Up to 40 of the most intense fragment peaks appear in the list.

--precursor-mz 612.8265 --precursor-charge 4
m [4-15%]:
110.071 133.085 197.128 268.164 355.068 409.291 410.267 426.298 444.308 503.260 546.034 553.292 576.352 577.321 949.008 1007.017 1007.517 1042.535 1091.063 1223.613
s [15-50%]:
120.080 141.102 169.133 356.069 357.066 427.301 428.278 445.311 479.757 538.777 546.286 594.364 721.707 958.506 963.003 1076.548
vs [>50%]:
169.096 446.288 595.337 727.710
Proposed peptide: APVPAFEGRSFLAFPTLRAYHT, probability 90%
PTMs: none | Precursor error: +0.8 ppm | Matched intensity: 38% | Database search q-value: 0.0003 | Source protein: Agrin (AGRN, O00468) | Position in protein: 1372-1393 | Species: Homo sapiens | Observed mass: 2447.277 Da
Fragment assignments: 169.096 b2+, 727.710 y19+++, 958.506 y8+, 141.102 a2+, 120.080 immonium F, 546.286 y19++++ isotope, 479.757 y8++, 268.164 b3+, 546.034 y19++++, 110.071 immonium H, 1007.517 y17++ isotope, 1042.535 y18++, 553.292 y9++, 1007.017 y17++, 1091.063 y19++

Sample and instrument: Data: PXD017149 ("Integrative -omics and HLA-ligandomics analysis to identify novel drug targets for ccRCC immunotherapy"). Origin (species): Homo sapiens. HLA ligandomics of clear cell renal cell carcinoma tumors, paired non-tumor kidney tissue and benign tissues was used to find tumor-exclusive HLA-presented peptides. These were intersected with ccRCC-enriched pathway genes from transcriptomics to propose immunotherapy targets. HLA class I (W6/32) and class II (Tü39, L243) peptide complexes immunoaffinity purified from tissue; peptides analysed by reversed-phase nanoLC-MS/MS on LTQ Orbitrap, five technical replicates per sample; Proteome Discoverer search, unspecific cleavage, 5% FDR. Sample details: material: tumor tissue; clinical group: clear cell renal cell carcinoma; extract: HLA class II peptides (Tü39 and L243 immunoprecipitation). Peptides analyzed as is, no protease digest. Instrument: LTQ Orbitrap; fragmentation: HCD.